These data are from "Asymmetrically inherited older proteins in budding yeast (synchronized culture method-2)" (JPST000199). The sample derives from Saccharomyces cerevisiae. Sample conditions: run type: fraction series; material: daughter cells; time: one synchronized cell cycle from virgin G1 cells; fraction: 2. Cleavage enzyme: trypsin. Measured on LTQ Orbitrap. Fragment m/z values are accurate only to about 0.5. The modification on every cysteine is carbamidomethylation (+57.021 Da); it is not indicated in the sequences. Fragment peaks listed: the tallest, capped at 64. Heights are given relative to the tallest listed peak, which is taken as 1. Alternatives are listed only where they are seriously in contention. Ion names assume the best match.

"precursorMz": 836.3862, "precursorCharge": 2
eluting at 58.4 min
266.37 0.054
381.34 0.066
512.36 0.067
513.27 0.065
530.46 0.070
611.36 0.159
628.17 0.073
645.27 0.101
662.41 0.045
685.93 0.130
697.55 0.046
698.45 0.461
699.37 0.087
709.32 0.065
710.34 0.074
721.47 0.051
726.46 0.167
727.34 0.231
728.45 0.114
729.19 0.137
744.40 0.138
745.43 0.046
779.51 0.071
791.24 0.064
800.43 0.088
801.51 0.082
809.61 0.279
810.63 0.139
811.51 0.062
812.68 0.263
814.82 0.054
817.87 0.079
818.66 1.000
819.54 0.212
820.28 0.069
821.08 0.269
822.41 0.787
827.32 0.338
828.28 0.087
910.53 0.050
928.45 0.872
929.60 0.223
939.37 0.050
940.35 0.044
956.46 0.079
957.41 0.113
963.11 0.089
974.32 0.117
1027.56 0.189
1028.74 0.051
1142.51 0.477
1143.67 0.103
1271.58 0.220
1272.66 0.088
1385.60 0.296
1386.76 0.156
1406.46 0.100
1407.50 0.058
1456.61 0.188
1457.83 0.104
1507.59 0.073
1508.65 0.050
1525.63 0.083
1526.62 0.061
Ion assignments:
266.37	y2
381.34	y3
611.36	y5
628.17	b6-NH3
645.27	b6
698.45	y6
699.37	y6 isotope
727.34	b7-NH3
728.45	b7-NH3 isotope
744.40	b7
745.43	b7 isotope
779.51	y14++
910.53	y8-H2O
928.45	y8
929.60	y8 isotope
956.46	b9-H2O
957.41	b9-NH3
974.32	b9
1027.56	y9
1028.74	y9 isotope
1142.51	y10
1143.67	y10 isotope
1271.58	y11
1272.66	y11 isotope
1385.60	y12
1386.76	y12 isotope
1406.46	b13
1407.50	b13 isotope
1456.61	y13
ID: NTANEDVTESTEDLK(+6), high
Mods: a heavy SILAC label on K15
Chemical formula: C60[13C]6H108N18O32
Precursor mass error: +0.0 ppm
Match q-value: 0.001
Protein match: Late secretory pathway protein AVL9 (AVL9, Q12500)
Taxon: Saccharomyces cerevisiae
Residues whose order the peaks leave open: T8-E9, T11-E12, L14-K15